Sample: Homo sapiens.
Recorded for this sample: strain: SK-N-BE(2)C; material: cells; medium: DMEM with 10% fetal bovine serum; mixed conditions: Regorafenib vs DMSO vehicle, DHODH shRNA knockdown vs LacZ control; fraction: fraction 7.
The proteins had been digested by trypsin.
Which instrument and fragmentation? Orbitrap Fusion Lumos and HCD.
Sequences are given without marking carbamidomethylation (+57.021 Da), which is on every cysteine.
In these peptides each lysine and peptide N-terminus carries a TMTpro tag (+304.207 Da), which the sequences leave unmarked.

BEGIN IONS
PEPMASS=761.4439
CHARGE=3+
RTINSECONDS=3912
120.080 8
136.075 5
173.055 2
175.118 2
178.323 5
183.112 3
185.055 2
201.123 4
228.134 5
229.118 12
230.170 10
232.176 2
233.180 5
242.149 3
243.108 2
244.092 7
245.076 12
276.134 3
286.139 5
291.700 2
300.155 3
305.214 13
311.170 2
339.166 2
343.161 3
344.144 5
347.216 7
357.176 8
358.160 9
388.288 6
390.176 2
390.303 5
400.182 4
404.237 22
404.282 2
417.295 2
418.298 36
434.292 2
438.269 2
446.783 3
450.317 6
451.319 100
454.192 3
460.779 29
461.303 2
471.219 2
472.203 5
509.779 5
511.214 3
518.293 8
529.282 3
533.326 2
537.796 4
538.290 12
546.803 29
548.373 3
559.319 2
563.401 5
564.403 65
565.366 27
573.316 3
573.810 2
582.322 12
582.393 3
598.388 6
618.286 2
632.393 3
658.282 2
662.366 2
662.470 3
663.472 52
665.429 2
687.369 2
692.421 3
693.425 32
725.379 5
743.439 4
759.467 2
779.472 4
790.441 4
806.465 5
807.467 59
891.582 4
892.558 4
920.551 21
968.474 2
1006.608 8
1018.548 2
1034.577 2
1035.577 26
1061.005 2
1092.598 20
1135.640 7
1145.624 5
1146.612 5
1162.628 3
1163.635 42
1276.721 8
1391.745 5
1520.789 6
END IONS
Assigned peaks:
451.319 y1
564.403 y2
663.472 y3
891.582 y5
1006.608 y6
418.298 b1
565.366 b2
693.425 b3
807.467 b4
920.551 b5
1035.577 b6
1092.598 b7
1163.635 b8
1276.721 b9
1391.745 b10
1520.789 b11
434.292 y1-NH3
790.441 b4-NH3
1018.548 b6-NH3
1145.624 b8-H2O
1146.612 b8-NH3
390.303 a1
665.429 a3
779.472 a4
892.558 a5
1135.640 a8
173.055 int. DG
201.123 int. LD-CO
228.134 int. NL
229.118 int. LD
242.149 int. GAL
243.108 int. QN
244.092 int. DGA
245.076 int. DE
276.134 int. FQ
286.139 int. LDG
300.155 int. ALD
343.161 int. NLD
344.144 int. DEV
357.176 int. LDGA
358.160 int. LDE
390.176 int. FQN
400.182 int. NLDG
471.219 int. QNLD
120.080 imm F
305.214 tag ion
Assignment: IFQNLDGALDEVVLK
Confidence: secure, 99%
Modified residues: only the fixed ones; Elemental formula: C92[13C]14H174N20[15N]4O30; Calculated monoisotopic mass: 2281.3179 Da; Share of listed intensity explained: 71%; Bond coverage: 14 of 14; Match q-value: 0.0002; Protein: Procollagen-lysine,2-oxoglutarate 5-dioxygenase 1 (PLOD1, Q02809); Organism: Homo sapiens; Order taken from the database: none